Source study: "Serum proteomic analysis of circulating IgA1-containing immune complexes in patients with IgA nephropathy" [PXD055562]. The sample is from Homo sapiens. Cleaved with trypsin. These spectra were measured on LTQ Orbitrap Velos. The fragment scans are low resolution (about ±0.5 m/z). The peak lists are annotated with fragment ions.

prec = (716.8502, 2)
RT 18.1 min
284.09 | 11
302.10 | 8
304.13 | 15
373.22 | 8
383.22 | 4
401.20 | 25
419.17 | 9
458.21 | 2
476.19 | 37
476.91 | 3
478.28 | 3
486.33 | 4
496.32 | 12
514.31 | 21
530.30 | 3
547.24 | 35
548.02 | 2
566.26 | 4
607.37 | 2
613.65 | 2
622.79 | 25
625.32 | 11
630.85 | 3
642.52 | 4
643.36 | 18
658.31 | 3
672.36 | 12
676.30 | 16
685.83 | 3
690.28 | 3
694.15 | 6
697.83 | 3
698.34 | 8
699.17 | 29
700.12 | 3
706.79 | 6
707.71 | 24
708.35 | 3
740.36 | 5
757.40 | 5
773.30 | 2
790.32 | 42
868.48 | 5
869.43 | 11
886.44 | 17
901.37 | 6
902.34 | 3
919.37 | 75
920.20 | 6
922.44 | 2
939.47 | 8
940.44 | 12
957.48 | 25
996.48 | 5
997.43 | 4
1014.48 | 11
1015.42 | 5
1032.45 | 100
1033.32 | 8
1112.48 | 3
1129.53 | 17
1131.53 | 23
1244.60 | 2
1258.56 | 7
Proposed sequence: no reliable match